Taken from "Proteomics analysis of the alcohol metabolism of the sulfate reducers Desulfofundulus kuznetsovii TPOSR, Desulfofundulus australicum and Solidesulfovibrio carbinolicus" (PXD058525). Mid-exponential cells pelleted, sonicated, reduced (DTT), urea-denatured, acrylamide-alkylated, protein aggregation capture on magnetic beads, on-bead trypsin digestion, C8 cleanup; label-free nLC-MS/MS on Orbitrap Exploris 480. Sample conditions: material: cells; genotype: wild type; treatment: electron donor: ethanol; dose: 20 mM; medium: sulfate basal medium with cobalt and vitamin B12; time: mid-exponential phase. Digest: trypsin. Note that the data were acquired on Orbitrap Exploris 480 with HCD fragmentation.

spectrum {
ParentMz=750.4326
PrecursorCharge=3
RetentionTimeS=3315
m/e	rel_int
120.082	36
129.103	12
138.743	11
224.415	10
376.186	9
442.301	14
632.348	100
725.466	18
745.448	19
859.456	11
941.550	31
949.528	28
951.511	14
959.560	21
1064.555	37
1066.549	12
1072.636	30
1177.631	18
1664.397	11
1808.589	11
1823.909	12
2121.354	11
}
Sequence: KLSLPSVFSLLDGFIPLGSMK
Est. probability: 90%
PTMs: none
Molecular formula: C106H173N23O28S
Monoisotopic mass: 2248.2541 Da
Measured neutral mass: 2248.276 Da
Labelled peaks: 632.35 [y6], 949.53 [y9], 1064.56 [y10], 1177.63 [y11], 442.30 [b4], 725.47 [b7], 959.56 [b9], 1072.64 [b10], 129.10 [y1-H2O], 941.55 [b9-H2O], 120.08 [imm F]